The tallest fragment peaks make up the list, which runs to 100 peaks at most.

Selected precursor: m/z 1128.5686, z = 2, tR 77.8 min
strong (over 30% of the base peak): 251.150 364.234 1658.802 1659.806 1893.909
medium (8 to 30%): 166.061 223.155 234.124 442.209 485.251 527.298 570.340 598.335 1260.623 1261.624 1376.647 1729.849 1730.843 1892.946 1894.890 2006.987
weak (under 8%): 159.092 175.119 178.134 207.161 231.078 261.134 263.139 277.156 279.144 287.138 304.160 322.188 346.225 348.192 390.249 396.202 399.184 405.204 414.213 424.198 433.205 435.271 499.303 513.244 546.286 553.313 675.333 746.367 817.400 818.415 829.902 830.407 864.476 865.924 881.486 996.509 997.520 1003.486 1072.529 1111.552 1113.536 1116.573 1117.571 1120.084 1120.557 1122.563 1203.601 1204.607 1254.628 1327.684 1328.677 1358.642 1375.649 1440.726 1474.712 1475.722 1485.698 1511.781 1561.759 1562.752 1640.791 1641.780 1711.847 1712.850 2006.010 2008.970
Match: IHLYAPSVN[Deamidated]GSLWAAEIEER 0.99
Chemical formula: C102H154N26O32
Calculated monoisotopic mass: 2255.1222 Da
Precursor error: +0.2 ppm
Cleavages seen: 18 of 19
Order not shown by the fragments: I1-H2
Ions assigned: 159.092 imm(W), 175.119 y1+, 223.155 a2+, 251.150 b2+, 277.156 internal-LY, 287.138 y2-NH3+, 304.160 y2+, 346.225 b3-H2O+, 348.192 internal-LYA, 364.234 b3+, 399.184 internal-PSVN[Deamidated], 414.213 internal-HLY, 433.205 y3+, 485.251 internal-HLYA, 499.303 a4+, 527.298 b4+, 546.286 y4+, 570.340 a5+, 598.335 b5+, 675.333 y5+, 746.367 y6+, 817.400 y7+, 829.902 y15++, 830.407 y15++ isotope, 881.486 b8+, 996.509 b9+, 997.520 b9+ isotope, 1003.486 y8+, 1116.573 y9+, 1117.571 y9+ isotope, 1122.563 b11-H2O+, 1203.601 y10+, 1204.607 y10+ isotope, 1260.623 y11+, 1261.624 y11+ isotope, 1375.649 y12+, 1376.647 y12+ isotope, 1474.712 y13+, 1475.722 y13+ isotope, 1561.759 y14+, 1640.791 y15-H2O+, 1641.780 y15-NH3+, 1658.802 y15+, 1711.847 y16-H2O+, 1712.850 y16-H2O+ isotope, 1729.849 y16+, 2006.010 y18+

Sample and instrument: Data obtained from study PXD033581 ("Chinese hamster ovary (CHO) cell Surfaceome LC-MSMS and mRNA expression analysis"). Origin (species): Cricetulus griseus. Recorded for this sample: strain: CHO cells; material: cells; extract: cell surface capture N-glycopeptides (biotin hydrazide, streptavidin, PNGaseF release). Cleaved with trypsin. Which instrument? Q Exactive HF-X.